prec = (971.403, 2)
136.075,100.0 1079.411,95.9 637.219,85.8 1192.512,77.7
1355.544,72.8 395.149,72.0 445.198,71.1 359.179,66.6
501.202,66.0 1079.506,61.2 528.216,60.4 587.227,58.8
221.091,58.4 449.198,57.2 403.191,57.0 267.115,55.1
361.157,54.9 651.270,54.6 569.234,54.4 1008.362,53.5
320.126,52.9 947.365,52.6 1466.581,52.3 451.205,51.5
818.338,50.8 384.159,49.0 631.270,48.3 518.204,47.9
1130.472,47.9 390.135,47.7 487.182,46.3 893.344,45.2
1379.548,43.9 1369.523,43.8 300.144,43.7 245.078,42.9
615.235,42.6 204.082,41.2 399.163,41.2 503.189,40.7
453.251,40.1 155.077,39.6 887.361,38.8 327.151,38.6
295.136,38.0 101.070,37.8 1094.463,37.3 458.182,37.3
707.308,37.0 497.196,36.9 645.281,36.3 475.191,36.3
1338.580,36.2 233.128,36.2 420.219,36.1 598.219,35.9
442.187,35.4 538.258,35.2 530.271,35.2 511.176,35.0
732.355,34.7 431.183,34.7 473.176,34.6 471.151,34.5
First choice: VDQDEYIADMFSHEEN
P(correct): 99%
Alternative assignments: none found
Mods: none; Chemical formula: C82H116N20O33S; Theoretical neutral mass: 1940.7734 Da; Explained intensity: 32%; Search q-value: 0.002; Protein's organism: Homo sapiens; Precursor neutral mass: 1940.791 Da; Stretches of unproven order: V1-D4, M10-F11, H13-N16
Matched peaks:
  528.216 y_4
  615.235 y_5
  893.344 y_7
  1008.362 y_8
  1079.411 y_9
  1192.512 y_10
  1355.544 y_11
  458.182 b_4
  587.227 b_5
  245.078 y_2-NH3
  511.176 y_4-NH3
  598.219 y_5-NH3
  1338.580 y_11-NH3
  1466.581 y_12-H2O
  569.234 b_5-H2O
  501.202 int(FSHE)
  101.070 imm. Q
  136.075 imm. Y

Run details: Taxonomy: Homo sapiens. HLA-DQ-bound peptides were purified with an HLA-DQ-specific antibody from 16 HLA-homozygous B lymphoblastoid cell lines covering 14 frequent HLA-DQ molecules. The data were used to train and evaluate a peptide presentation predictor and to test whether trans-only HLA-DQ alpha/beta variants contribute to the HLA-DQ immunopeptidome. Each cell line's eluate was fractionated by reversed-phase HPLC, and each fraction was run separately. Sample details: run type: fraction series; strain: IHW09075; material: HLA-homozygous B lymphoblastoid cells; medium: RPMI with 15% fetal bovine serum and sodium pyruvate; extract: HLA-DQ-bound peptides (SPVL3 antibody affinity eluate); fraction: RP-HPLC fraction 23. Note that the peptides were measured with no protease digestion. Spectra were acquired on TripleTOF 5600.